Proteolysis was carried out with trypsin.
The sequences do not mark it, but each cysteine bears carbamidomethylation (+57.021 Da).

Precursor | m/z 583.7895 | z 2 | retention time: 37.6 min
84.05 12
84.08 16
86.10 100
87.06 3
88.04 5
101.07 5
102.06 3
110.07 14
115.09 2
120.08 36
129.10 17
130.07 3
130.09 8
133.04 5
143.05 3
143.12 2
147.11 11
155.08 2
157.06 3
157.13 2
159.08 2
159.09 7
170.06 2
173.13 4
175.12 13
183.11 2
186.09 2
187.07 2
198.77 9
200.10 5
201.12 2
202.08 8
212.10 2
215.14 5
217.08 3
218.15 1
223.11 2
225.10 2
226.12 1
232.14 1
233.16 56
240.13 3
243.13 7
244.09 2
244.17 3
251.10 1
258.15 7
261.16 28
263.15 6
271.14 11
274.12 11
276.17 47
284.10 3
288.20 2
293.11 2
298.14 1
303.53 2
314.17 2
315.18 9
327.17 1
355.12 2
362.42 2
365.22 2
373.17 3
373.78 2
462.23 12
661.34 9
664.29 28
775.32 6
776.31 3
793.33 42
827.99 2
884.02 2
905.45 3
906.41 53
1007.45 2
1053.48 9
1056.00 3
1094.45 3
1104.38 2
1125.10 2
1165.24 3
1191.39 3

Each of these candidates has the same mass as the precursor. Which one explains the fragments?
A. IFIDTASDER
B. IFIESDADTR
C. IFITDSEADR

Answer: B, IFIESDADTR. Matching b and y ions: 5 for A, 8 for B and 5 for C.

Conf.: 0.99
Matched peaks:
175.12 y1
276.17 y2
462.23 y4
664.29 y6
793.33 y7
906.41 y8
1053.48 y9
261.16 b2
775.32 y7-H2O
233.16 a2
159.08 internal DA-CO
187.07 internal DA
215.14 internal IE-CO
217.08 internal ES
243.13 internal IE
84.05 imm. E-H2O
86.10 imm. L/I
88.04 imm. D
102.06 imm. E
120.08 imm. F